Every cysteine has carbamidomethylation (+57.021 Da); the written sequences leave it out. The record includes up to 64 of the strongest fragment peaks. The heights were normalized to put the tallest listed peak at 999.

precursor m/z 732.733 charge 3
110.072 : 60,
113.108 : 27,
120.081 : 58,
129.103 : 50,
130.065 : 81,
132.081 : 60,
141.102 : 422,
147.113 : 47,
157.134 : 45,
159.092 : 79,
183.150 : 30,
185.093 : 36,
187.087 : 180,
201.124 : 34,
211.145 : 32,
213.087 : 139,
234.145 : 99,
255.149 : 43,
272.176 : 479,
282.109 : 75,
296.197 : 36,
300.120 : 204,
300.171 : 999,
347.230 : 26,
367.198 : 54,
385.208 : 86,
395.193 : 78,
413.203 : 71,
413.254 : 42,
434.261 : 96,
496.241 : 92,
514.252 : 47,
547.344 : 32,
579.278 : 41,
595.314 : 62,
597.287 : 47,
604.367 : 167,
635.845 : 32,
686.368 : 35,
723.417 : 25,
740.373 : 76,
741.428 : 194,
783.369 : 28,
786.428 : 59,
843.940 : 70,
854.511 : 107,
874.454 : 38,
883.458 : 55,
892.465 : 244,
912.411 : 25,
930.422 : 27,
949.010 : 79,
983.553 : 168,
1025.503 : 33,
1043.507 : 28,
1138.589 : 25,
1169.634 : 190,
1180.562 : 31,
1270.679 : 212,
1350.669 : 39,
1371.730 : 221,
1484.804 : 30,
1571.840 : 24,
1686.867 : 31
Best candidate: LWLPDSLTTWEIHGLSLSK
P(correct): 99%
Molecular formula: C103H158N24O29
Calculated monoisotopic mass: 2195.1627 Da
Explained intensity: 73%
Stretches of unproven order: L1-W2
Fragment matches:
* 110.072 = H immonium
* 129.103 = y1-H2O
* 147.113 = y1
* 159.092 = W immonium
* 183.150 = int. LP-CO
* 185.093 = int. PD-CO
* 201.124 = int. SL
* 211.145 = int. LP
* 213.087 = int. PD
* 234.145 = y2
* 272.176 = a2
* 282.109 = int. PDS-H2O
* 300.120 = int. PDS
* 300.171 = b2
* 347.230 = y3
* 413.203 = int. LPDS
* 413.254 = b3
* 434.261 = y4
* 514.252 = int. PDSLT
* 547.344 = y5
* 595.314 = y16+++
* 604.367 = y6
* 635.845 = y11++
* 686.368 = y12++
* 723.417 = y7-H2O
* 741.428 = y7
* 786.428 = y14++
* 843.940 = y15++
* 854.511 = y8
* 883.458 = y16-H2O++
* 892.465 = y16++
* 949.010 = y17++
* 983.553 = y9
* 1169.634 = y10
* 1270.679 = y11
* 1371.730 = y12
* 1484.804 = y13
* 1571.840 = y14
* 1686.867 = y15

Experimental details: The sample under study is from Homo sapiens. Recorded for this sample: material: stimulated saliva; extract: LysC and trypsin digest; method: nano-LC C18 reversed phase, Q Exactive HF, top12 DDA HCD. Precursors were fragmented using HCD.